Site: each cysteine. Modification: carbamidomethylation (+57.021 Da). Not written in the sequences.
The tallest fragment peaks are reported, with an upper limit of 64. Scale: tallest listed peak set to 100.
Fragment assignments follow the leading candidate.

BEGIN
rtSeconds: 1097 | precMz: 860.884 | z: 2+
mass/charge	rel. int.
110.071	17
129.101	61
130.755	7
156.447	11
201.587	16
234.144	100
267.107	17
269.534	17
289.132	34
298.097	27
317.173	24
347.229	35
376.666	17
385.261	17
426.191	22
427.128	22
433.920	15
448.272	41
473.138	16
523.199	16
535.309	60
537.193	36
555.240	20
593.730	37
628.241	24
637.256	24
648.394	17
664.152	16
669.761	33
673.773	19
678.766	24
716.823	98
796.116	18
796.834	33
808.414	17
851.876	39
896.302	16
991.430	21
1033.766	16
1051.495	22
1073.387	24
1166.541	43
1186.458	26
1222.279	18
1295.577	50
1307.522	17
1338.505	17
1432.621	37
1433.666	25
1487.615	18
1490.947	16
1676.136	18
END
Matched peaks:
234.144,y2 +SK
347.229,y3 +L
448.272,y4 +T
535.309,y5 +S
648.394,y6 +I
808.414,y7 +C
1051.495,y9 +EN
1166.541,y10 +D
1295.577,y11 +E
1432.621,y12 +H
716.823,y12^2+
796.834,y13^2+ +C
289.132,b2 +KC
426.191,b3 +H
555.240,b4 +E
1073.387,b8
537.193,b8^2+
1186.458,b9 +I
593.730,b9^2+
637.256,b10^2+ +S
1487.615,b12 +TL
129.101,y1-18
628.241,b10-18^2+
678.766,b11-18^2+
851.876,parent-18^2+
267.107,internal HE
298.097,internal CH
110.071,imm(H)
Top hit: KCHEDENCISTLSK (near certain, 99%)
Formula: C68H113N21O27S2; Calculated mass: 1719.7556 Da; Explained intensity: 70%; Backbone bonds with an ion: 11 of 13; Neutral mass: 1719.753 Da

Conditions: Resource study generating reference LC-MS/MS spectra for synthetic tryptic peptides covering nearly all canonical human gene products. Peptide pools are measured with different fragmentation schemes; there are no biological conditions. Experimental condition: run type: standard. Which fragmentation method? HCD. The sample consists of synthetic peptides.